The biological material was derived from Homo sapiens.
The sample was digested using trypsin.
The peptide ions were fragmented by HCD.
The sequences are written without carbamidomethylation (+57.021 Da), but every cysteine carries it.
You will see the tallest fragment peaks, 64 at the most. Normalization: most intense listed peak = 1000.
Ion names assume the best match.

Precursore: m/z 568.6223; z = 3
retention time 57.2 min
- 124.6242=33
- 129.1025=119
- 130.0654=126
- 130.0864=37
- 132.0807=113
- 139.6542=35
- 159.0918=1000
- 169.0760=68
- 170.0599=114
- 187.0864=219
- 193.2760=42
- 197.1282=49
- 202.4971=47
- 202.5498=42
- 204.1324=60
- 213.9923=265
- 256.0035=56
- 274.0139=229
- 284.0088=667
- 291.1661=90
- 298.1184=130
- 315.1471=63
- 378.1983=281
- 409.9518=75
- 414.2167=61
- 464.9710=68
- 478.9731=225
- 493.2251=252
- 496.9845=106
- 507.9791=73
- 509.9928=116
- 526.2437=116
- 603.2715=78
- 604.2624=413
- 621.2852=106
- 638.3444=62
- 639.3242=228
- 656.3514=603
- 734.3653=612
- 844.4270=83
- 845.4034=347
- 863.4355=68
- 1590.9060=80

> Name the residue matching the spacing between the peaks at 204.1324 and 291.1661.
The distance between the peaks is 87.0337, which fits the residue mass of serine (S), 87.0320.

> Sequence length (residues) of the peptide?
14 residues long.

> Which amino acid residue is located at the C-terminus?
Lysine [K].

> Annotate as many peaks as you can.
{"204.1324": "y(2) +GK", "291.1661": "y(3) +S", "378.1983": "y(4) +S", "493.2251": "y(5) +D", "621.2852": "y(6) +Q", "734.3653": "y(7) +I", "656.3514": "b(5)", "129.1025": "y(1)-H2O", "130.0864": "y(1)-NH3", "603.2715": "y(6)-H2O", "604.2624": "y(6)-NH3", "845.4034": "y(8)-NH3", "526.2437": "b(4)-NH3", "638.3444": "b(5)-H2O", "639.3242": "b(5)-NH3", "315.1471": "internal WQ", "414.2167": "internal WNI", "159.0918": "imm. W"}

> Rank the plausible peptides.
KNWNIWQIQDSSGK
Confidence in the match: 99%

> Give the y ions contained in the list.
y2, y3, y4, y5, y6 and y7.

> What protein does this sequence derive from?
Collagen alpha-1(IX) chain (COL9A1, P20849), residues 126 to 139.

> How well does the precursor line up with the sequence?
The computed m/z is 568.6215; the error is therefore +1.4 ppm.